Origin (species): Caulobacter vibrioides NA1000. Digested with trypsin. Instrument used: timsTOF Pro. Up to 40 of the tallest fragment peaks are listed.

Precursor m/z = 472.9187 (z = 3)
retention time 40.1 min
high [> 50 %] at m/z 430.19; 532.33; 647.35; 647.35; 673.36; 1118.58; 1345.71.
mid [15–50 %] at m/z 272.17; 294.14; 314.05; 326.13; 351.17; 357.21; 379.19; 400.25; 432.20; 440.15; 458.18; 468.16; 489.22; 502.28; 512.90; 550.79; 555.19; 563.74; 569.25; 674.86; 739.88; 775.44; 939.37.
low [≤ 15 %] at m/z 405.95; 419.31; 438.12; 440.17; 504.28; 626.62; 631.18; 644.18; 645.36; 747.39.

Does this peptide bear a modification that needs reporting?
Modifications to report: none.

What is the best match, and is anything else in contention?
AGGIDDLKDLFPR 99%

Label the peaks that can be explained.
647.35 -> y5, 532.33 -> y4, 1118.58 -> y9, 673.36 -> y12++, 1345.71 -> y12, 775.44 -> y6, 272.17 -> y2, 502.28 -> y8++, 550.79 -> y9-H2O++, 504.28 -> internal-KDLF

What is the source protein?
UDP-N-acetylmuramoylalanine--D-glutamate ligase (murD, B8H096), residues 370 to 382.

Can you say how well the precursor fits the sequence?
m/z calculated: 472.9209. Resulting error: -4.7 ppm.